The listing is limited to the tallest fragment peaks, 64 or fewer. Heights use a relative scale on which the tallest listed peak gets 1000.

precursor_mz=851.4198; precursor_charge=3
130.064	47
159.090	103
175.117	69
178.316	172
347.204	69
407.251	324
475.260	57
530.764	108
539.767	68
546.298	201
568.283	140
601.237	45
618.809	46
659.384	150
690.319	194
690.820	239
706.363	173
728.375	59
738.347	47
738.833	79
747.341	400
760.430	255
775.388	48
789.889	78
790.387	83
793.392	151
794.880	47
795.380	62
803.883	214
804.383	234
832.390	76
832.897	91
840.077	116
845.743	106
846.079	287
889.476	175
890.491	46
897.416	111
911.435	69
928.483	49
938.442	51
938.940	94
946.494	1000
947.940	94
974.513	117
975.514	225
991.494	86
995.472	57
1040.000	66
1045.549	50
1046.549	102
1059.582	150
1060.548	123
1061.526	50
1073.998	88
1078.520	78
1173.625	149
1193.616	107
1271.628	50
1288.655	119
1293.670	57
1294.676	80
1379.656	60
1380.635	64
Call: RLHPSDSPTSWDNLGETLAQTAR, probability 99%
Modified residues: none
Elemental formula: C108H170N34O38
Calculated mass: 2551.2415 Da
Error: -1.5 ppm
Residues the ladder does not order: R1-H3, P4-D6, P8-T9, T21-A22
Explained peaks:
946.494: y9
747.341: b13 2+
407.251: b3
846.079: precursor-NH3 3+ 13C
760.430: y7
690.820: b12 2+ 13C
804.383: b14 2+ 13C
803.883: b14 2+
546.298: y5
690.319: b12 2+
889.476: y8
706.363: b6
793.392: b7
1059.582: y10
659.384: y6
1173.625: y11
1288.655: y12
530.764: b10-H2O 2+
845.743: precursor-NH3 3+
159.090: Imm-W
938.940: b17-NH3 2+
832.897: b15 2+ 13C
991.494: b9
738.833: b13-NH3 2+
1078.520: b10
832.390: b15 2+
175.117: y1
347.204: y3
539.767: b10 2+
795.380: b14-NH3 2+
995.472: b18-NH3 2+
475.260: y4
938.442: b17-H2O 2+
1271.628: y12-NH3
928.483: y9-H2O
775.388: b7-H2O
738.347: b13-H2O 2+
794.880: b14-H2O 2+

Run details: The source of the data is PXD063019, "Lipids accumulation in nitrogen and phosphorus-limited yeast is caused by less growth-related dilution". The study covers Yarrowia lipolytica and Rhodotorula toruloides. Experimental condition: strain: IFO0880; material: cells; method: label-free data-dependent acquisition, Orbitrap Fusion Lumos. Cleavage enzyme: trypsin. Fragmentation = HCD.